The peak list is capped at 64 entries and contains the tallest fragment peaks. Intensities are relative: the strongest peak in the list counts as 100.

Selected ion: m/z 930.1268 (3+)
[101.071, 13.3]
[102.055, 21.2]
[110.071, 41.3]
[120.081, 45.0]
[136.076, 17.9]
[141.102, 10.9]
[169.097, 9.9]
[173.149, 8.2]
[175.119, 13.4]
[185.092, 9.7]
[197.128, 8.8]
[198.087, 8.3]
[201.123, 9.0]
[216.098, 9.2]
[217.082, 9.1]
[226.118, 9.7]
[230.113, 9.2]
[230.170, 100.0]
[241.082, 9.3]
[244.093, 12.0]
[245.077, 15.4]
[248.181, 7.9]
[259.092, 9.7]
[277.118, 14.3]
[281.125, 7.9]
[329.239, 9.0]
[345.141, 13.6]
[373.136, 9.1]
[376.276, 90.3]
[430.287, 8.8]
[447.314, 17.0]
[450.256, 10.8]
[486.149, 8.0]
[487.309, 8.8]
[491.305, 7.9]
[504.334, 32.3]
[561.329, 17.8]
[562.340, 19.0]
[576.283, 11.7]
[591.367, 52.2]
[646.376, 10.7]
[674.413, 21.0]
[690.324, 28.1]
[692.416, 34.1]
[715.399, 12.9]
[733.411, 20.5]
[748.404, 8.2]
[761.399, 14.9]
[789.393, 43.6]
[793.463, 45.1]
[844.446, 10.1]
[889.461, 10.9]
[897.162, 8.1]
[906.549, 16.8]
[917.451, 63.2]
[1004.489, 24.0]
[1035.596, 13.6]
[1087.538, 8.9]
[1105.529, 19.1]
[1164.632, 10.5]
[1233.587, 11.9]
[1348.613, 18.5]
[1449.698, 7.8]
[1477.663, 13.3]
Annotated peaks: 376.276 [y1 +K(tmt)], 504.334 [y2 +Q], 591.367 [y3 +S], 692.416 [y4 +T], 793.463 [y5 +T], 906.549 [y6 +L], 1035.596 [y7 +E], 1164.632 [y8 +E], 576.283 [b2 +(tmt)-WC(cam)], 690.324 [b3 +N], 789.393 [b4 +V], 917.451 [b5 +Q], 1004.489 [b6 +S], 1105.529 [b7 +T], 1233.587 [b8 +Q], 1348.613 [b9 +D], 1477.663 [b10 +E], 487.309 [y2-NH3], 761.399 [a4], 889.461 [a5], 198.087 [int QS-H2O], 216.098 [int QS], 217.082 [int DE-CO], 230.113 [int TQ], 241.082 [int EE-H2O], 244.093 [int QD], 245.077 [int DE], 259.092 [int EE], 277.118 [int EF], 345.141 [int TQD], 373.136 [int QDE], 101.071 [immonium Q], 102.055 [immonium E], 120.081 [immonium F], 230.170 [cleaved tag]
Rank 1: (tmt)-WC(cam)NVQSTQDEFEELTTSQK(tmt)
P(correct): 99%
PTMs: a TMT 6/10/11-plex tag on the N-terminus, carbamidomethylation on C2 and a TMT 6/10/11-plex tag on K19; Molecular formula: C114[13C]8H188N28[15N]2O42S; Calculated mass: 2787.3427 Da; Backbone bonds with an ion: 17 of 18; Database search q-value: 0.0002; Protein match: Deoxycytidine kinase (Dck, P48769); Protein positions: 58-76; Neutral mass: 2787.359 Da; Order taken from the database: W1-C2

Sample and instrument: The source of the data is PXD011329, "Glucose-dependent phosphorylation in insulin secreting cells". The sample under study is from Rattus norvegicus. Recorded for this sample: strain: INS-1E; material: cell lysate; medium: Krebs-Ringer bicarbonate HEPES buffer; extract: TiO2 phosphopeptide-enriched; multiplexed conditions: high glucose 16.7 mM and low glucose 2.5 mM at 5, 30 and 60 min. Digestion was done with trypsin. The instrument used was LTQ Orbitrap Elite.